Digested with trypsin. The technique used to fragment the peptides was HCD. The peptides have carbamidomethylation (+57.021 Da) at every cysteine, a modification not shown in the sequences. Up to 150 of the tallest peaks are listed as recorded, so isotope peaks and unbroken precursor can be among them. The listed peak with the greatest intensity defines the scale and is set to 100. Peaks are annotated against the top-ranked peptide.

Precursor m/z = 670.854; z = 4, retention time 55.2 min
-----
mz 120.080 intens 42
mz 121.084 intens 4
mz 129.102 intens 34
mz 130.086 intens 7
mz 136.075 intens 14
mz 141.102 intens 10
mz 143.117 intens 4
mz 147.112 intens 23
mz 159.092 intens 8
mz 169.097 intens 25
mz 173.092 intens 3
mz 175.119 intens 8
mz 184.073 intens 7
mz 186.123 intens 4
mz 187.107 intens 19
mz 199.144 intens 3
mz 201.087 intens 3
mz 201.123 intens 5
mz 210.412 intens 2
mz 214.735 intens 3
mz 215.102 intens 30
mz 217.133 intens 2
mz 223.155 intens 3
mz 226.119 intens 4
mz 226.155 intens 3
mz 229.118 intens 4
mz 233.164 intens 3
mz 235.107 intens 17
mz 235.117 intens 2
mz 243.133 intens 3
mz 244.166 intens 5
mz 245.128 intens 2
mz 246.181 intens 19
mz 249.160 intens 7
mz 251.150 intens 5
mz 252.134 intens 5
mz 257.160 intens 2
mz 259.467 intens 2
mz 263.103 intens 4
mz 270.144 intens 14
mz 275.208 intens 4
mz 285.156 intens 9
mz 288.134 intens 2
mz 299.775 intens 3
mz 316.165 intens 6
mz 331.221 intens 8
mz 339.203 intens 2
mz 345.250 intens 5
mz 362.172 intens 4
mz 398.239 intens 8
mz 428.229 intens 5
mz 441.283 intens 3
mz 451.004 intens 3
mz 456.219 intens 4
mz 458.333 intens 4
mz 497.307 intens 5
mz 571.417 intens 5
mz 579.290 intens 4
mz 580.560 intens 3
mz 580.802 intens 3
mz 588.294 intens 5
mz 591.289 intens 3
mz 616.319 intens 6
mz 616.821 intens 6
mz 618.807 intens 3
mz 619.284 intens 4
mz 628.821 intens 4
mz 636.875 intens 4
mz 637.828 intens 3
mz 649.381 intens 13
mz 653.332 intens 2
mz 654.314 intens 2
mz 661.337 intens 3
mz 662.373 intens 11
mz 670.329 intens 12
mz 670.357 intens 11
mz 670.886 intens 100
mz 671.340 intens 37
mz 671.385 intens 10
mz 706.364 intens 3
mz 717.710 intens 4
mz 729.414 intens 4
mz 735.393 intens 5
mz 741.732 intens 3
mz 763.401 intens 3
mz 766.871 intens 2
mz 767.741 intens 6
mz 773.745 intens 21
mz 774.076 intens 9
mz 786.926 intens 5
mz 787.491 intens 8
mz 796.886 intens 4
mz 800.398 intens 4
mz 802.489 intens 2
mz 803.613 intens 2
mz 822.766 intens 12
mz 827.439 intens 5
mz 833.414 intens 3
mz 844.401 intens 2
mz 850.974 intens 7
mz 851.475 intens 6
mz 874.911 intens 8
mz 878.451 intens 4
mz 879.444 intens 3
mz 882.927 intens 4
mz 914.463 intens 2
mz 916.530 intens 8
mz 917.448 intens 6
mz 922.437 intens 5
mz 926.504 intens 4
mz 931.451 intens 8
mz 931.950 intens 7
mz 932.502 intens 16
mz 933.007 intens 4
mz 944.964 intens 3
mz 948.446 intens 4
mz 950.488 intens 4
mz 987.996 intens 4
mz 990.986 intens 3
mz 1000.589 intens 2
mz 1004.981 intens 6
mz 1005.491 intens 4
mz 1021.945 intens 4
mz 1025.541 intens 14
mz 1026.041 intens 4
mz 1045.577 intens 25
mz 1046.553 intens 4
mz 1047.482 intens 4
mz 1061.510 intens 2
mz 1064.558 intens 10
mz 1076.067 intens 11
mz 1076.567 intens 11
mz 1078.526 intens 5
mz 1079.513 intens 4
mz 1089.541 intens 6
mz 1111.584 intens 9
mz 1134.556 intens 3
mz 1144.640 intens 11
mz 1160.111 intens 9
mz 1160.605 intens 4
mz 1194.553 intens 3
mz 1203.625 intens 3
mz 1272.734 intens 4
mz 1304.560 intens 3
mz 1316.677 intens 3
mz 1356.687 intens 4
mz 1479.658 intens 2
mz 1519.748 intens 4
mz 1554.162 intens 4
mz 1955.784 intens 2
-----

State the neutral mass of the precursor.
2679.387 Da [(m/z − 1.00728) × 4].

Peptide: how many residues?
It has 23 residues.

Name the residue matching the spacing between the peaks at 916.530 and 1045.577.
A difference of 129.047 is observed; it matches glutamate (E), residue mass 129.043.

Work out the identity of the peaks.
y1 +K at 147.112, y2 +V at 246.181, y3 +V at 345.250, y4 +L at 458.333, y5 +L at 571.417, y7 +SE at 787.491, y8 +E at 916.530, y9 +E at 1045.577, y10 +V at 1144.640, y11 +K at 1272.734, y11^2 at 636.875, y13^2 +GQ at 729.414, y14^2 +D at 786.926, y15^2 +K at 850.974, y16^2 +Y at 932.502, y17^2 +W at 1025.541, y18^2 +T at 1076.067, y18^3 at 717.710, y19^2 +A at 1111.584, y20^2 +P at 1160.111, y20^3 at 773.745, y20^4 at 580.560, y21^3 +F at 822.766, b2 +VD at 215.102, b3 +F at 362.172, b15^2 at 882.927, y1-18 at 129.102, y1-17 at 130.086, a2 at 187.107, internal PA-28 at 141.102, internal PA at 169.097, internal AT at 173.092, internal VV at 199.144, internal VE-28 at 201.123, internal FP-28 at 217.133, internal VE at 229.118, internal DF-28 at 235.107, internal EL at 243.133, internal FP at 245.128, internal PAT-18 at 252.134, internal QK at 257.160, internal DF at 263.103, internal PAT at 270.144, internal TW at 288.134, internal FPA at 316.165, internal TWYK at 579.290, internal PATWY at 619.284, imm F at 120.080, imm Y at 136.075, imm W at 159.092, imm F M+1 at 121.084, y20^3 M+1 at 774.076, y15^2 M+1 at 851.475, y16^2 M+1 at 933.007, y17^2 M+1 at 1026.041, y18^2 M+1 at 1076.567, y20^2 M+1 at 1160.605

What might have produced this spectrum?
#1 VDFPATWYKDGQKVEESELLVVK | confident